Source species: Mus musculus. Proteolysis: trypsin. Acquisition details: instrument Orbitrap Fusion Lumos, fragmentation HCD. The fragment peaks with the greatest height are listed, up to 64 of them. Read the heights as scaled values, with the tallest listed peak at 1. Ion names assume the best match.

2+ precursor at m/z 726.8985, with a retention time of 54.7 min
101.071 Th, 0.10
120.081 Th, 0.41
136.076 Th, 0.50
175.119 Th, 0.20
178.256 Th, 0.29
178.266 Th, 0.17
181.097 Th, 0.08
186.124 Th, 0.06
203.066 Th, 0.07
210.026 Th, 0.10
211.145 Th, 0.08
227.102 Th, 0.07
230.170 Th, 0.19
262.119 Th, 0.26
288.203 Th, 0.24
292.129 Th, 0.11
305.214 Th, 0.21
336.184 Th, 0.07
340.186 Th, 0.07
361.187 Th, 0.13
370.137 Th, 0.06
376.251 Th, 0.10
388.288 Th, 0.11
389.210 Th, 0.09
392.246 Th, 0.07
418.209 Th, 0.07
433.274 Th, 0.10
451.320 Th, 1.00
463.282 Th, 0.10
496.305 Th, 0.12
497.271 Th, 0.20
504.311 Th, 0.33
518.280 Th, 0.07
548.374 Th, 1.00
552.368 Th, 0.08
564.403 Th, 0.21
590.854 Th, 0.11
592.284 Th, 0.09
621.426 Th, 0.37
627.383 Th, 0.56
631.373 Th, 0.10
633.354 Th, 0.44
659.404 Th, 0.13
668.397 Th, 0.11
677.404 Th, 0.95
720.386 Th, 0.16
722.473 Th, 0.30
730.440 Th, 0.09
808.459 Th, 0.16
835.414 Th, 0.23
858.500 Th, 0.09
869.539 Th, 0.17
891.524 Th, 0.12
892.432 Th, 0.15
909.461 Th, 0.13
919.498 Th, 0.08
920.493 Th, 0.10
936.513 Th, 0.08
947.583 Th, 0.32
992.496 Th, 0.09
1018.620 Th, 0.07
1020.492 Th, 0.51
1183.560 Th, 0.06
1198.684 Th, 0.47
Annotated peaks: y1 (451.320), y2 (548.374), y4 (808.459), y5 (936.513), b4 (418.209), y3-H2O (659.404), y5-NH3 (919.498), int(VFN) (361.187), imm Q (101.071), imm F (120.081), intact tag (305.214)
ID: GVFNVQMEPK(+304.21), probability 99%
Mods: a TMTpro tag on K10
Molecular formula: C59[13C]7H106N14[15N]2O18S
Theoretical neutral mass: 1451.7767 Da
Precursor error: +3.9 ppm
Explained intensity: 25%
Backbone bonds with an ion: 5 of 9
From protein: Eukaryotic translation initiation factor 2 subunit 1 (Eif2s1, Q6ZWX6)
Residues: 267-276
Taxon: Mus musculus
Residues the ladder does not order: G1-N4, M7-E8